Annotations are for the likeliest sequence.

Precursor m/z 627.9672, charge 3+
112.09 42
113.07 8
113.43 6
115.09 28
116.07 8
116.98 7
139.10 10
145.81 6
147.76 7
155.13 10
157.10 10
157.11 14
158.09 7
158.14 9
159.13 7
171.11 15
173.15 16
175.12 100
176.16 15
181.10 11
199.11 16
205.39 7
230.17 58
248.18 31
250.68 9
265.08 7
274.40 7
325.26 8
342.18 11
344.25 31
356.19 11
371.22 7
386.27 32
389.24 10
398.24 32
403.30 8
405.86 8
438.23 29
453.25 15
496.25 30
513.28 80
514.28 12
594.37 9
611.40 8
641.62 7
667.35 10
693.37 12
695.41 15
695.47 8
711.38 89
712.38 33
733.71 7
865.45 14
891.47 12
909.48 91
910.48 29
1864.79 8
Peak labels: 175.12 [y1 +R], 513.28 [y5], 711.38 [y7 +PT], 356.19 [y7(2+)], 909.48 [y9 +PT], 386.27 [b1 +[TMT6plex]-R], 733.71 [b10(2+)], 157.11 [y1-H2O], 342.18 [y3-NH3], 496.25 [y5-NH3], 693.37 [y7-H2O], 891.47 [y9-H2O], 611.40 [b3-H3PO4], 438.23 [b5-H3PO4(2+)], 514.28 [y5 13C], 712.38 [y7 13C], 910.48 [y9 13C]
Suggested sequence: [TMT6plex]-RRS[Phospho]PS[Phospho]PTPTPGPSR, secure
Modified residues: a TMT 6/10/11-plex tag on the N-terminus, phosphorylation on S3 and phosphorylation on S5; Molecular formula: C70[13C]4H127N24[15N]O28P2; Calculated monoisotopic mass: 1880.8862 Da; Precursor mass error: -3.4 ppm; Share of listed intensity explained: 52%; Bonds covered: 6 of 13; Protein match: Histone H3-like centromeric protein A (CENPA, P49450); Location: 15-28; Measured neutral mass: 1880.880 Da; Order not fixed by the main ion series: R2-S5, P6-T7, P8-T9, G11-S13

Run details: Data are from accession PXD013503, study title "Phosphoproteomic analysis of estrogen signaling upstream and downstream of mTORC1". Organism of origin: Homo sapiens. The sample: strain: MCF-7; material: cells; mixed conditions: estrogen; estrogen plus rapamycin. Analysis was carried out on Q Exactive. Expect fragment mass errors of up to 0.5 m/z.